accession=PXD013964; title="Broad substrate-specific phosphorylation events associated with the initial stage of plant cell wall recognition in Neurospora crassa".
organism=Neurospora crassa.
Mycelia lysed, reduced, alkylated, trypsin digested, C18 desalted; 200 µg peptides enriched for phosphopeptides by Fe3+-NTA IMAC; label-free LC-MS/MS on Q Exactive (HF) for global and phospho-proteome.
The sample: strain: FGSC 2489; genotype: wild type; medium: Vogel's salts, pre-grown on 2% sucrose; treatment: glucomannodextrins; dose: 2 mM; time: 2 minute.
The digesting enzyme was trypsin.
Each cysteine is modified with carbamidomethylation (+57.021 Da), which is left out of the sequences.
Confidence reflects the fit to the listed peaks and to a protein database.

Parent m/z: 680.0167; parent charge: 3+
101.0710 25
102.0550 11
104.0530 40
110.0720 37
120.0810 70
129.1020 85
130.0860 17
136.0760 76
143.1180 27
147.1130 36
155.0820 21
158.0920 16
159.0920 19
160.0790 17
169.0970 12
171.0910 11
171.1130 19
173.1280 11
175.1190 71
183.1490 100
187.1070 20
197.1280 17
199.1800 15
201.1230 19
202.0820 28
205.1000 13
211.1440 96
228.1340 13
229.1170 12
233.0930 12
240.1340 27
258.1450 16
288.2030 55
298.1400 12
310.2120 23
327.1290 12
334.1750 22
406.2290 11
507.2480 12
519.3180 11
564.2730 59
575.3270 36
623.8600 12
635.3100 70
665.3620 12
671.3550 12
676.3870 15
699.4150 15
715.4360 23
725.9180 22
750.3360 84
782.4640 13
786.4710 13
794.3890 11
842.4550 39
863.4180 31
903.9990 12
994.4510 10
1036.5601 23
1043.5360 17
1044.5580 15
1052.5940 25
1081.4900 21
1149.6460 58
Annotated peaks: y1+ 175.1190; y5+ 507.2480; y6+ 564.2730; y7+ 635.3100; y8+ 750.3360; y9+ 863.4180; y10+ 994.4510; y11+ 1081.4900; b2+ 258.1450; b9+ 1044.5580; y1-NH3+ 158.0920; b2-H2O+ 240.1340; b3-H2O++ 169.0970; a1+ 102.0550; internal PIV 310.2120; imm. Q 101.0710; imm. M 104.0530; imm. Y 136.0760
Best candidate: EKPIVQYVSMIDAGSTGSR, 99%
PTMs: none
Precursor error: +4.0 ppm
Intensity explained: 34%
Bonds covered: 9 of 18
Species: Neurospora crassa
Precursor neutral mass: 2037.028 Da
Residues whose order the peaks leave open: E1-K2, P3-V8, S15-S18